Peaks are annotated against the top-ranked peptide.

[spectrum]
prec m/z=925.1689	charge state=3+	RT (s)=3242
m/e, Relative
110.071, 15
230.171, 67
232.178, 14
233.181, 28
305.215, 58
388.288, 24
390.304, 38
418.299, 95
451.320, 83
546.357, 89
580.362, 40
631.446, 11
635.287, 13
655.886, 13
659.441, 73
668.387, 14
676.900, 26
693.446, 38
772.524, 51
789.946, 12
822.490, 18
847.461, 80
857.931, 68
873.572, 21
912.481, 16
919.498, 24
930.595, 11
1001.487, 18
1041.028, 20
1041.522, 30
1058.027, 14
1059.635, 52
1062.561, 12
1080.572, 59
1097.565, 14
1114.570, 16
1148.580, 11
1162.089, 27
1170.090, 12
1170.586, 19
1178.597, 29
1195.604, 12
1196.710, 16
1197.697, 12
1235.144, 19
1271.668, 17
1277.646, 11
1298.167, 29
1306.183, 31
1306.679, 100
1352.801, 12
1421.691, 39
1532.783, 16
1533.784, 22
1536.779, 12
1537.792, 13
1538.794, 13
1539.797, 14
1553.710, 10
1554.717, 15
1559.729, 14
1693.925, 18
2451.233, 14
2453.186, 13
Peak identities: immonium H 110.07 | tag ion 305.22 | a1 390.30 | b1 418.30 | y1 451.32 | b2 546.36 | y2 580.36 | a3 631.45 | b3 659.44 | b9-17^2 668.39 | b9^2 676.90 | y3 693.45 | b4 772.52 | b11^2 789.95 | y4 822.49 | b12^2 847.46 | y11^2 857.93 | b5 873.57 | prec-17^3 919.50 | b6 930.60 | y14^2 1001.49 | b15^2 1041.03 | b15^2+i 1041.52 | y15^2 1058.03 | b7 1059.64 | y6-18 1062.56 | y6 1080.57 | b16^2 1097.57 | y16^2 1114.57 | b17^2 1162.09 | y17-17^2 1170.09 | y17-17^2+i 1170.59 | y17^2 1178.60 | y7 1195.60 | b9 1352.80 | y9 1421.69 | b12 1693.93
Candidate: (tmtpro)-LQLLTGEHRPEDEEELEK(tmtpro) - confident
Formula: C108[13C]14H199N27[15N]4O41 | Mass error: +2.1 ppm | Bonds covered: 14 of 17 | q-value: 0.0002 | Taxon: Homo sapiens | Measured neutral mass: 2772.485 Da | Stretches of unproven order: H8-R9, P10-E11

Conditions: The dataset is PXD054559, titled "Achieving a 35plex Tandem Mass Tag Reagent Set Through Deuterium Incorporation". The origin of the sample is Homo sapiens. Sample conditions: material: cells. Peptides were produced with trypsin as the protease. Ion dissociation was performed by HCD.